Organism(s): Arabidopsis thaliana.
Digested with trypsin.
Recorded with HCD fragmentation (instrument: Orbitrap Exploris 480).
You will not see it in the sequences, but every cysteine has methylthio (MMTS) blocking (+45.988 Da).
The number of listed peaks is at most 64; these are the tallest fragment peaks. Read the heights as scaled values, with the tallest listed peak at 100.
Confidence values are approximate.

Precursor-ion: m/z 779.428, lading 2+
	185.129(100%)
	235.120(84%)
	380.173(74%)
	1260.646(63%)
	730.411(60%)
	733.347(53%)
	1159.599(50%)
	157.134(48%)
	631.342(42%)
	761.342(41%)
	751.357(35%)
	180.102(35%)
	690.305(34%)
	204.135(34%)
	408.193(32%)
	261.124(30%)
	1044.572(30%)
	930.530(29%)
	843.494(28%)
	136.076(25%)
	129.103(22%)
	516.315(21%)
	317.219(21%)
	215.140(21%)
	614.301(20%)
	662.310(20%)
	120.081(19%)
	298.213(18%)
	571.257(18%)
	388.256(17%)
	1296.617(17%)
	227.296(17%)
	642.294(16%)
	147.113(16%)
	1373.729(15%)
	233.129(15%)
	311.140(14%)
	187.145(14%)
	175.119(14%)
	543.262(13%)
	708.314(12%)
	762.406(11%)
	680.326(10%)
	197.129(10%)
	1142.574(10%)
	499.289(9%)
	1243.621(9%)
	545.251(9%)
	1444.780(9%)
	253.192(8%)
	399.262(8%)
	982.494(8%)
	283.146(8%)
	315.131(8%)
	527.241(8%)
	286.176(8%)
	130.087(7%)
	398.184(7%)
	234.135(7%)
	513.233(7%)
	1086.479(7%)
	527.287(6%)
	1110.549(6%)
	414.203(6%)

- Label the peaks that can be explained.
  * 147.113 = y1
* 204.135 = y2
* 317.219 = y3
* 388.256 = y4
* 516.315 = y5
* 631.342 = y6
* 730.411 = y7
* 843.494 = y8
* 930.530 = y9
* 1044.572 = y10
* 1159.599 = y11
* 1260.646 = y12
* 1373.729 = y13
* 1444.780 = y14
* 185.129 = b2
* 298.213 = b3
* 399.262 = b4
* 129.103 = y1-H2O
* 130.087 = y1-NH3
* 499.289 = y5-NH3
* 1142.574 = y11-NH3
* 1243.621 = y12-NH3
* 157.134 = a2
* 187.145 = int. LT-CO
* 197.129 = int. LT-H2O
* 215.140 = int. LT
* 286.176 = int. ALT
* 315.131 = int. DQA

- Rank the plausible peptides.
  IALTDNSIVDQALGK (secure)

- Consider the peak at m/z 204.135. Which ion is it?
  Peak m/z 204.135 -> y2: the last 2 residues (GK), charge 1+.

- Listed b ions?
  b2, b3 and b4.